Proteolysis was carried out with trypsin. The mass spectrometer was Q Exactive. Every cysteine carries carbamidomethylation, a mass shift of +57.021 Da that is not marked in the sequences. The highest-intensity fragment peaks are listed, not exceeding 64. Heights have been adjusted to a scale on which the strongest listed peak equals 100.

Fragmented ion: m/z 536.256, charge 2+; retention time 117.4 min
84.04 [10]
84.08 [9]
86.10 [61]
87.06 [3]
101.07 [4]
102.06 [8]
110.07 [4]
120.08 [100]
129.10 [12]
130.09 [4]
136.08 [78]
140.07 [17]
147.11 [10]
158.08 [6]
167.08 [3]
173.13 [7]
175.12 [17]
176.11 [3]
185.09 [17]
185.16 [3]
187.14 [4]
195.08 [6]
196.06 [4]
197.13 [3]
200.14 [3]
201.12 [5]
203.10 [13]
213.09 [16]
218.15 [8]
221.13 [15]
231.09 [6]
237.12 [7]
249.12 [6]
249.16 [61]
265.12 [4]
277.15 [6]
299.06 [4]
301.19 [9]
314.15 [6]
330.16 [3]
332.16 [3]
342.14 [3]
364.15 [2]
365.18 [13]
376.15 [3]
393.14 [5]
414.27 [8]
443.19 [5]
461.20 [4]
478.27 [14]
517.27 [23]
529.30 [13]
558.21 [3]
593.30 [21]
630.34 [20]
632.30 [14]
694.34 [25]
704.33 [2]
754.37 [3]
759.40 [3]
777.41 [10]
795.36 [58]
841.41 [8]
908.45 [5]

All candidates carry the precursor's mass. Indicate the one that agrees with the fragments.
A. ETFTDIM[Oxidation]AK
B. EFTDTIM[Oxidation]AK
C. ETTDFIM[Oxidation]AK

ETFTDIM[Oxidation]AK, candidate A. How many b and y ions match? 8 for A, 5 for B and 6 for C.

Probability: 99%
Peak identities: 84.04: imm E-H2O | 84.08: imm K-NH3 | 86.10: imm L/I | 102.06: a1 | 120.08: imm F | 129.10: y1-H2O | 130.09: y1-NH3 | 147.11: y1 | 200.14: y2-H2O | 201.12: y2-NH3 | 203.10: a2 | 213.09: b2-H2O | 218.15: y2 | 231.09: b2 | 301.19: y3-CH4SO | 330.16: int TDI | 332.16: int IM[Oxidation]A | 364.15: int FTD | 365.18: y3 | 376.15: int DIM[Oxidation] | 414.27: y4-CH4SO | 461.20: b4-H2O | 478.27: y4 | 529.30: y5-CH4SO | 593.30: y5 | 630.34: y6-CH4SO | 694.34: y6 | 777.41: y7-CH4SO | 841.41: y7